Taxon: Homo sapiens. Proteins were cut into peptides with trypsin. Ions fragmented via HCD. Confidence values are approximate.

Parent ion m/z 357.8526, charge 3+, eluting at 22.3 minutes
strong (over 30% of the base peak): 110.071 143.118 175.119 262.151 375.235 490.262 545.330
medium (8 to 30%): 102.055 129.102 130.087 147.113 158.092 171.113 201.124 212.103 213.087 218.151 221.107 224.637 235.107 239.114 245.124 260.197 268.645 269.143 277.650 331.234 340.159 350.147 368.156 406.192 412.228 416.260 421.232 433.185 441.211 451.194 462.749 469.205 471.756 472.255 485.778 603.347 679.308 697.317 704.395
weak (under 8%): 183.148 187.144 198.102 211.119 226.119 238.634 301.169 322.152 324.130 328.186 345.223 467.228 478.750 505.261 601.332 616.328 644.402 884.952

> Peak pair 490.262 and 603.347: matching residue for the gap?
The interval measures 113.085 and matches leucine or isoleucine (L/I), residue mass 113.084.

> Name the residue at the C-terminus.
Arginine, R.

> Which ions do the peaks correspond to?
175.12: y1, 262.15: y2, 375.24: y3, 490.26: y4, 603.35: y5, 704.40: y6, 421.23: y7 2+, 471.76: y8 2+, 368.16: b3, 469.21: b4, 235.11: b4 2+, 697.32: b6, 158.09: y1-NH3, 245.12: y2-NH3, 472.26: y4-H2O, 412.23: y7-H2O 2+, 462.75: y8-H2O 2+, 213.09: b2-H2O, 350.15: b3-H2O, 451.19: b4-H2O, 679.31: b6-H2O, 102.06: a1, 340.16: a3, 441.21: a4, 201.12: LS internal, 211.12: TH-CO internal, 239.11: TH internal, 467.23: HTLD internal, 110.07: Imm-H

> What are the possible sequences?
1. [Acetyl]-STHTLDLSR | very strong, 99%

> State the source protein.
Galectin-3-binding protein (LGALS3BP, Q08380), residues 129 to 137.

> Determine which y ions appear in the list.
y1, y2, y3, y4, y5, y6, y7 and y8.

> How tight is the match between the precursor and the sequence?
Theoretical m/z 357.8525; mass error +0.3 ppm.